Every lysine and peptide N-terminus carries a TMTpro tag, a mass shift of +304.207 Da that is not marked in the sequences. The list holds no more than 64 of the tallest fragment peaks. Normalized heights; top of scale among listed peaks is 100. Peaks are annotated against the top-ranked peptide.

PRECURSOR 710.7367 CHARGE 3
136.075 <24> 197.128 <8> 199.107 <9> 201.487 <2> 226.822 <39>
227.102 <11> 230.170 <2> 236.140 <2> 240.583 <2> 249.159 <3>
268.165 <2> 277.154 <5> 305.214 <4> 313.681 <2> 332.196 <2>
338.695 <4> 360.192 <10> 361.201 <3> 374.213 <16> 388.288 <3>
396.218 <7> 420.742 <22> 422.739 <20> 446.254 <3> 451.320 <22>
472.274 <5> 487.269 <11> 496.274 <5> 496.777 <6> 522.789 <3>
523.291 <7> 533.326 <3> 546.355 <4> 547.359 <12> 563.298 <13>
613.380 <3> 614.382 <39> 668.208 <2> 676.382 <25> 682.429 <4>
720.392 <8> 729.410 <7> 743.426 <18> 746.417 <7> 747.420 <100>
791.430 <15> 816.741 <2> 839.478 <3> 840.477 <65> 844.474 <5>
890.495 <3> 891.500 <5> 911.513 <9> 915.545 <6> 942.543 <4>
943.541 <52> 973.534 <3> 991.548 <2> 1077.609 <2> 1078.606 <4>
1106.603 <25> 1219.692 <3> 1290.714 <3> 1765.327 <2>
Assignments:
y1	451.32
y2	614.38
y3	743.43
y4	840.48
y4^2	420.74
y5	911.51
b2	563.30
b3	676.38
b4	747.42
b5	844.47
b6	943.54
b7	1106.60
b8	1219.69
b9	1290.71
b4-H2O	729.41
a6	915.55
a7	1078.61
int PV	197.13
int PE-CO	199.11
int PE	227.10
int YL-CO	249.16
int APV	268.17
int YL	277.15
int PVY	360.19
imm. Y	136.08
whole tag	305.21
Suggested sequence: EEIAPVYLAPEYK
Assignment confidence: 99%
Lower-ranked matches: none found
Modifications: only the fixed ones
Molecular formula: C88[13C]14H158N16[15N]4O28
Precursor mass error: -1.1 ppm
Protein match: Acetyl-CoA acyltransferase (Bd1835, Q6MM13)
Species: Bdellovibrio bacteriovorus

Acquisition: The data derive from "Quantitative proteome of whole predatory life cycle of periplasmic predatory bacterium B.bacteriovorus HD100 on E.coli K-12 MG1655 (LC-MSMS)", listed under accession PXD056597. The sample is from Bdellovibrio bacteriovorus HD100. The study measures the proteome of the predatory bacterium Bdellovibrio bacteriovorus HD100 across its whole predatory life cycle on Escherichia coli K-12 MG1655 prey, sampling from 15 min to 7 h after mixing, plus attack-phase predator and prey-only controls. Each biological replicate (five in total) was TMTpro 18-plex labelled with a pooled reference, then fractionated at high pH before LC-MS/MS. Experimental condition: strain: HD100 and K-12 MG1655; material: cell pellet; genotype: wild type; medium: Ca/HEPES buffer. Proteins were cut into peptides with trypsin. Analysis was carried out on Orbitrap Fusion Lumos.